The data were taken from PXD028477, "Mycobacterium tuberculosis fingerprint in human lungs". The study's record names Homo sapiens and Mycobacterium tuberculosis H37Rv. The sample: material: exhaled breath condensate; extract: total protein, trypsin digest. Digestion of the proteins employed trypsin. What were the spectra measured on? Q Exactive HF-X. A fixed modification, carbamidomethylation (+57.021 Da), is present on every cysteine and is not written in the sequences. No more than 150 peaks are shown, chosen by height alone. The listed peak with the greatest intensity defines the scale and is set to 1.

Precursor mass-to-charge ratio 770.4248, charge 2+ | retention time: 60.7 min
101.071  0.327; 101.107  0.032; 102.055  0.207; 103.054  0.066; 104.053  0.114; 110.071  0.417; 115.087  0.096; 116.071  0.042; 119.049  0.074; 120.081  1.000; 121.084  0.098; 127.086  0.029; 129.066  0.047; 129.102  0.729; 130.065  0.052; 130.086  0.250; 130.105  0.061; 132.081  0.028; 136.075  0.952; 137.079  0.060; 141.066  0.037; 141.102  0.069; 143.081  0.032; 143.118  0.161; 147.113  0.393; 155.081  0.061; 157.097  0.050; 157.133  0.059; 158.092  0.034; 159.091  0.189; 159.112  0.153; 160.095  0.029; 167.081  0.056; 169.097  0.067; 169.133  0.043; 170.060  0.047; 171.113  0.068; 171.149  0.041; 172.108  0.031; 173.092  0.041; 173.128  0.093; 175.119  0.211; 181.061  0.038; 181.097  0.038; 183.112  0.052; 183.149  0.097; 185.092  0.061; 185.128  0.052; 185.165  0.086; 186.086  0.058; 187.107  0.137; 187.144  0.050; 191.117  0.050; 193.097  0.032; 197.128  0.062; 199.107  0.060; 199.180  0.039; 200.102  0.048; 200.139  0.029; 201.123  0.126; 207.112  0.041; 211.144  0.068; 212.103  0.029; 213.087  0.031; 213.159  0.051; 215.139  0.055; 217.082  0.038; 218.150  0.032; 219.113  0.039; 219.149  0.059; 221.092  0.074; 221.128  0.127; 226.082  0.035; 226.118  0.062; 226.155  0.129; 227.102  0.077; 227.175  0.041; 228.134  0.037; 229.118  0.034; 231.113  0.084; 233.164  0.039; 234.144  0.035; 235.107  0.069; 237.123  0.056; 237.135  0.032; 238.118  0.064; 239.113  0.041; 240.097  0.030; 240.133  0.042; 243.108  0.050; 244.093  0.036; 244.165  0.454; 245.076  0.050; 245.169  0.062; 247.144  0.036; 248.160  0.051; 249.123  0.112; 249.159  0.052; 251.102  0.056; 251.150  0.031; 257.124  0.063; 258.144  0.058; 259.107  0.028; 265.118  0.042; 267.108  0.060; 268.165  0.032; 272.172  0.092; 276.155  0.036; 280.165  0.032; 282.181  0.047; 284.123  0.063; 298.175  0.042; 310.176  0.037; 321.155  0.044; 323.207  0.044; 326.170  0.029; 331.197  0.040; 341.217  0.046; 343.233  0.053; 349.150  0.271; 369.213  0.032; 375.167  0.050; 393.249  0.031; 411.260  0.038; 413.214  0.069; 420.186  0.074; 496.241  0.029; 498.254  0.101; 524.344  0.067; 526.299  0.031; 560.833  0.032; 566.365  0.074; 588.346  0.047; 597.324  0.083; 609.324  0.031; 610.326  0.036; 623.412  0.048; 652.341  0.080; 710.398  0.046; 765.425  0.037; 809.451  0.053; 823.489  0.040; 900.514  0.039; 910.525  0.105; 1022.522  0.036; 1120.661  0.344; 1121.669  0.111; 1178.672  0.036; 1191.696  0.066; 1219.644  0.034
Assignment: YGQAPLSLLVSYTK
Confidence in the match: 99%
Modified residues: none
Molecular formula: C72H114N16O21
Bonds covered: 9 of 13
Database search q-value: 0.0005
Specificity: one end was not made by the enzyme
Order not fixed by the main ion series: Y1-G2, P5-L6, S11-Y12
Annotation: 101.071 [immonium Q]; 101.107 [immonium K]; 129.102 [y1-H2O]; 130.086 [y1-NH3]; 130.105 [y1-H2O isotope]; 136.075 [immonium Y]; 137.079 [immonium Y isotope]; 147.113 [y1]; 193.097 [a2]; 221.092 [b2]; 248.160 [y2]; 257.124 [internal-GQA]; 280.165 [internal-PLS-H2O]; 282.181 [internal-APL]; 298.175 [internal-PLS]; 321.155 [a3]; 349.150 [b3]; 369.213 [internal-APLS]; 411.260 [internal-PLSL]; 420.186 [b4]; 498.254 [y4]; 524.344 [internal-PLSLL]; 560.833 [y10++]; 597.324 [y5]; 623.412 [internal-PLSLLV]; 823.489 [y7]; 910.525 [y8]; 1120.661 [y10]; 1121.669 [y10 isotope]; 1191.696 [y11]